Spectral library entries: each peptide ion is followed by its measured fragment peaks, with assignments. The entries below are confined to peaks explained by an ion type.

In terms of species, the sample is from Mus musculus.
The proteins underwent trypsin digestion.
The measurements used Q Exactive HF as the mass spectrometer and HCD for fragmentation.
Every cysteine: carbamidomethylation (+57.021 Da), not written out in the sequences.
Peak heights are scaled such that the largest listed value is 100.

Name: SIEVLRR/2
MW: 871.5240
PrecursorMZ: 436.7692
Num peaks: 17
72.081 6 immonium V
84.045 8 immonium E-18
86.097 100 immonium L/I
102.055 9 immonium E
112.087 11 immonium R-17
173.129 97 a2
175.119 49 y1
201.123 31 b2
215.140 10 IE-28 internal
243.133 8 IE internal
272.190 29 y4(2+)
330.165 11 b3
336.711 17 y5(2+)
393.254 6 y6(2+)
526.345 8 y4-17
655.387 14 y5-17
672.414 7 y5
Match confidence: confident, 98%

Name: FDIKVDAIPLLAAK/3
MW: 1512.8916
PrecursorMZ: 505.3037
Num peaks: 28
120.081 26 immonium F
129.102 30 y1-18
130.086 6 y1-17
147.113 9 y1
183.149 22 IP-28 internal
201.122 5 y2-17
211.144 23 IP internal
218.150 11 y2
235.108 6 a2
242.186 4 IK internal
263.102 8 b2
286.139 4 VDA internal
289.186 19 y3
306.707 36 y6(2+)
324.228 19 IPL internal
376.184 4 b3
395.264 18 AIPL internal
402.271 29 y4
414.234 18 KVDA internal
466.303 9 PLLAA internal
515.356 15 y5
585.343 5 b5-18
603.348 4 b5
612.408 100 y6
718.378 6 b6
761.419 4 a7
789.414 48 b7
902.496 5 b8
Match confidence: confident, 99%

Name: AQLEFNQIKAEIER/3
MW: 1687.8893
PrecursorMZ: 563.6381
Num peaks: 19
120.081 23 immonium F
175.119 32 y1
183.076 36 b2-17
200.103 58 b2
215.138 16 LE-28 internal
243.133 20 LE internal
417.246 14 y3
546.288 15 y4
550.809 15 y9(2+)
617.325 47 y5
624.340 32 y10(2+)
679.853 14 y11-18(2+)
680.345 22 y11-17(2+)
688.860 23 y11(2+)
745.414 100 y6
800.919 12 y13-17(2+)
858.506 35 y7
986.562 17 y8
1100.604 14 y9
Match confidence: confident, 99%

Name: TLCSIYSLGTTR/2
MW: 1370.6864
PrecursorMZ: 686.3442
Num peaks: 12
133.043 44 immonium C(cam)
136.075 61 immonium Y
175.119 44 y1
187.144 93 a2
215.138 38 b2
434.235 24 y4
547.318 17 y5
634.351 38 y6
797.413 100 y7
910.499 37 y8
997.529 57 y9
1157.560 56 y10
Match confidence: fairly confident, 90%